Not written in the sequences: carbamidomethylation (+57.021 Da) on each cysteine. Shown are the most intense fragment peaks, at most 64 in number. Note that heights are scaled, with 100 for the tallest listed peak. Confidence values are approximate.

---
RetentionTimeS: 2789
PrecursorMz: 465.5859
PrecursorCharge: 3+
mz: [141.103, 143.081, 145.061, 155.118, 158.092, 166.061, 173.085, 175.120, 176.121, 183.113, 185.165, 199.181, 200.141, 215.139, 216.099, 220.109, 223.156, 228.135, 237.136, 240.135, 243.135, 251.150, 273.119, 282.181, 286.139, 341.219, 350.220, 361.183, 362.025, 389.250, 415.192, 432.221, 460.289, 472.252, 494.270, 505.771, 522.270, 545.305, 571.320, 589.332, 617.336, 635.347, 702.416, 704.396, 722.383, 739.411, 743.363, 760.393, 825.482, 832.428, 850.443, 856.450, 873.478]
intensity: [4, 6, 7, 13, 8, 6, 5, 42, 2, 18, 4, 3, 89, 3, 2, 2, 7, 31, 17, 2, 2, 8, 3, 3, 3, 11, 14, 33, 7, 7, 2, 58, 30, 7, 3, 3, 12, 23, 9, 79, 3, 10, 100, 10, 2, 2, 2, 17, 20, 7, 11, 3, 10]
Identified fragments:
175.120 y1 +R
361.183 y3 +AD
432.221 y4 +A
545.305 y5 +L
760.393 y7 +SQ
873.478 y8 +I
505.771 y9++ +H
286.139 b3 +DGL
522.270 b5 +VH
635.347 b6 +I
722.383 b7 +S
850.443 b8 +Q
158.092 y1-NH3
273.119 y2-NH3
415.192 y4-NH3
743.363 y7-NH3
856.450 y8-NH3
617.336 b6-H2O
832.428 b8-H2O
145.061 a2
494.270 a5
350.220 internal-LVH
176.121 y1 13C
Hits:
  DGLVHISQLAADR: 0.99
PTMs: none; Precursor mass error: +3.2 ppm; Explained intensity: 35%; Protein: Polyribonucleotide nucleotidyltransferase (pnp, Q57A96); Organism: Brucella abortus; Measured neutral mass: 1393.736 Da
Probably mixed in: NLIEATLR, charge 2, m/z 465.28; its peaks: b2 228.135, b3 341.219, y3 389.250, y4 460.289, y5 589.332, y6 702.416

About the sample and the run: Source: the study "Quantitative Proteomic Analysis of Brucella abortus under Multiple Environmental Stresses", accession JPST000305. The biological source of the sample is Brucella abortus. Experimental condition: strain: 104-M; material: cells. Protein cleavage by trypsin. Data acquired on Q Exactive.